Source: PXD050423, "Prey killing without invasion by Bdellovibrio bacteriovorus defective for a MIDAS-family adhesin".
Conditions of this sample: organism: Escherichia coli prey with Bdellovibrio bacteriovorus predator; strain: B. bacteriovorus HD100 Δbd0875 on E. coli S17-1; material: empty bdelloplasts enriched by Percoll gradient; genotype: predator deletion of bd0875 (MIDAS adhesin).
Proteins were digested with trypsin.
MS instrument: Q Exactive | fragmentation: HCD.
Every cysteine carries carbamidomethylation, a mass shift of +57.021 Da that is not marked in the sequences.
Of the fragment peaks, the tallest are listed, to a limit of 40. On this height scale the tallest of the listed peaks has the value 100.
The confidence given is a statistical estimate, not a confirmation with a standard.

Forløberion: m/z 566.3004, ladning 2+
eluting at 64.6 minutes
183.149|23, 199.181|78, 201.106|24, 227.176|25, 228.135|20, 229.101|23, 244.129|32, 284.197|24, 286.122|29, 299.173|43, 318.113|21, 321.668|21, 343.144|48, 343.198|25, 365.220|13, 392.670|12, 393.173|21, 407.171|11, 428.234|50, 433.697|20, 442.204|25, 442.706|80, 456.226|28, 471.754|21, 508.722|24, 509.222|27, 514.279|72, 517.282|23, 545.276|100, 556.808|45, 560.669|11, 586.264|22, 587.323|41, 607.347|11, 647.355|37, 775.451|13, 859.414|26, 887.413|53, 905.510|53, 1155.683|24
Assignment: KDAMVPMGGLL
Confidence: moderate, 70%
Competing matches: none close
Precursor neutral mass: 1130.586 Da
Peak annotations: 545.276: b5 | 887.413: b9 | 587.323: y6 | 244.129: b2 | 859.414: a9 | 227.176: y2-H2O | 284.197: y3-H2O | 517.282: a5 | 321.668: b6 2+